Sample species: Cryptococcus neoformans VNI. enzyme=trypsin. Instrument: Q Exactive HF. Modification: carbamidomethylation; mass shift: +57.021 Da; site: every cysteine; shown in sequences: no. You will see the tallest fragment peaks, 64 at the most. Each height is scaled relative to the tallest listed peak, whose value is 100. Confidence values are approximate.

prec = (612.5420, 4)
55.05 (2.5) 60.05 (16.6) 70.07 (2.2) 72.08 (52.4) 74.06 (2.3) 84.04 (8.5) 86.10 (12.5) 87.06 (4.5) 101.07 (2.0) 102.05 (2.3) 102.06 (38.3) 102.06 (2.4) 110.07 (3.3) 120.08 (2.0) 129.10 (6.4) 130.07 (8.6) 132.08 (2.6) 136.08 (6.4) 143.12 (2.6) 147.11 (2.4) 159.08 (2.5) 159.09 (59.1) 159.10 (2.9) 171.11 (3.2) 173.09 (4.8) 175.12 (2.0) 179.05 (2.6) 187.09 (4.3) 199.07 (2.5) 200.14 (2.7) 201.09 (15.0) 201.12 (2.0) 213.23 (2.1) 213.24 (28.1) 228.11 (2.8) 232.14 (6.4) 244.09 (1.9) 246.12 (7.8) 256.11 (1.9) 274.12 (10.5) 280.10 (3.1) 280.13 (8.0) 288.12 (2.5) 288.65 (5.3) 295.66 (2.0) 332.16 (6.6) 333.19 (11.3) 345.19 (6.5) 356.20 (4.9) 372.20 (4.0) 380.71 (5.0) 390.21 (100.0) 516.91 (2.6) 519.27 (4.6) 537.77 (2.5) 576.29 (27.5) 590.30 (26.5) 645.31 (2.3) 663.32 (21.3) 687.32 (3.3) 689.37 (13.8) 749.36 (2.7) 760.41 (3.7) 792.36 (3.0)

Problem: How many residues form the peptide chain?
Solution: Length: 23 residues.

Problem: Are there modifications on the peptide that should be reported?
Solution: No.

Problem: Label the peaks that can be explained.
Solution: 175.12 -> y1, 232.14 -> y2, 333.19 -> y3, 390.21 -> y4, 576.29 -> y5, 288.65 -> y5²⁺, 663.32 -> y6, 332.16 -> y6²⁺, 792.36 -> y7, 687.32 -> y13²⁺, 356.20 -> b3, 519.27 -> b4, 590.30 -> b5, 295.66 -> b5²⁺, 689.37 -> b6, 345.19 -> b6²⁺, 760.41 -> b7, 380.71 -> b7²⁺, 537.77 -> b10²⁺, 749.36 -> b14²⁺, 372.20 -> y4-H2O, 280.13 -> y5-NH3²⁺, 645.31 -> y6-H2O, 143.12 -> AV-CO internal, 159.08 -> SA internal, 171.11 -> AV internal, 173.09 -> AE-CO internal, 201.09 -> AE internal, 244.09 -> EN internal, 246.12 -> SW-CO internal, 256.11 -> SW-H2O internal, 274.12 -> SW internal, 288.12 -> SAE internal, 60.05 -> imm(S), 72.08 -> imm(V), 74.06 -> imm(T), 84.04 -> imm(E-H2O), 87.06 -> imm(N), 101.07 -> imm(Q), 102.06 -> imm(E), 110.07 -> imm(H), 136.08 -> imm(Y), 159.09 -> imm(W)

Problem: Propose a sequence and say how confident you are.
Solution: RQAYAVAENAGHQTSAESWGTGR
Confidence: 0.99

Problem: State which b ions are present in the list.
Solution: b3, b4, b5, b6, b7, b10 and b14.